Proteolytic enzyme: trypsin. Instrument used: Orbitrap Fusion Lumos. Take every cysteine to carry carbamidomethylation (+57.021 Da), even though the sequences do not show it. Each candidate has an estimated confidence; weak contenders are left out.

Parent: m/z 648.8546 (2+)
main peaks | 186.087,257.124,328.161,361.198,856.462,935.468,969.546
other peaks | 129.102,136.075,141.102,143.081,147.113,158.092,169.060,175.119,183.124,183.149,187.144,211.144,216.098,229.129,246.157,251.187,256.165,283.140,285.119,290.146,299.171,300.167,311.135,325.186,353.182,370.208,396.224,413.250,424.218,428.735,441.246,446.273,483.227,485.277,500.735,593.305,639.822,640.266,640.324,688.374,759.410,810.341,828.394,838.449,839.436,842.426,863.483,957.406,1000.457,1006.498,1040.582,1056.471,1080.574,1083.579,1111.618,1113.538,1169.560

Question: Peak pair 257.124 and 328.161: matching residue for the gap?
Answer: The spacing of 71.037 matches alanine (A), whose residue mass is 71.037.

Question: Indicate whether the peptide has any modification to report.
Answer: The answer is no.

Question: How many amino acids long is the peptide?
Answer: It contains 13 residues.

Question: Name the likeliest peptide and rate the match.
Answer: ANAALPANQSIAR 99%

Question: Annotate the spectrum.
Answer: 143.081 [internal AA] | 158.092 [a2] | 169.060 [b2-NH3] | 175.119 [y1] | 183.149 [internal LP-CO] | 186.087 [b2] | 211.144 [internal LP] | 216.098 [internal QS] | 229.129 [a3] | 246.157 [y2] | 256.165 [internal AAL] | 257.124 [b3] | 283.140 [internal PAN] | 300.167 [a4] | 311.135 [b4-NH3] | 328.161 [b4] | 370.208 [internal NAAL] | 396.224 [internal LPAN] | 413.250 [a5] | 424.218 [b5-NH3] | 428.735 [y8++] | 441.246 [b5] | 446.273 [y4] | 485.277 [y9++] | 688.374 [y6] | 759.410 [y7] | 838.449 [y8-H2O] | 839.436 [y8-NH3] | 856.462 [y8] | 969.546 [y9] | 1040.582 [y10] | 1111.618 [y11]
Probably mixed in: KIVFNQYDDR, charge 2, m/z 649.33; its peaks: 290.146 [y2] | 810.341 [y6] | 957.406 [y7] | 1056.471 [y8] | 1169.560 [y9]